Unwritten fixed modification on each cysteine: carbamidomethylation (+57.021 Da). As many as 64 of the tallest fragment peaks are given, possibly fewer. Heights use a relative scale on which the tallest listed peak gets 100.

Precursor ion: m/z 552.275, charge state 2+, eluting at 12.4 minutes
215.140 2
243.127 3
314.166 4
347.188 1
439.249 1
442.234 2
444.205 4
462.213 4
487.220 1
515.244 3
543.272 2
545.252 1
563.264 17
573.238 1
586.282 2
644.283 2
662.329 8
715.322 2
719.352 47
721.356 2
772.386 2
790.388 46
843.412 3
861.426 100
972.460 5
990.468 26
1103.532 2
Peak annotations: 347.188 = y3; 462.213 = y4; 563.264 = y5; 662.329 = y6; 719.352 = y7; 790.388 = y8; 861.426 = y9; 990.468 = y10; 314.166 = b3; 444.205 = y4-H2O; 545.252 = y5-H2O; 772.386 = y8-H2O; 843.412 = y9-H2O; 972.460 = y10-H2O; 487.220 = y10-NH3++; 215.140 = a2; 543.272 = precursor-H2O++
Shortlist:
1. LEAAGVTDAEK (0.99)
Theoretical neutral mass: 1102.5506 Da | From protein: J domain-containing protein (PDIGIT_LOCUS9133, A0A9W4UKR7) | Measured neutral mass: 1102.535 Da | Order taken from the database: A9-K11

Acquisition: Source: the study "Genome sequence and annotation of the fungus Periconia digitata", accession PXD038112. The biological material was derived from Periconia digitata. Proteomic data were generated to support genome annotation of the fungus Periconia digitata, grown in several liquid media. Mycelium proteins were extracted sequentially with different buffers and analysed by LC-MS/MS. The sample: strain: Y3 (CNCM I-4278); material: mycelium. Protease used: trypsin. Acquisition instrument: timsTOF Pro.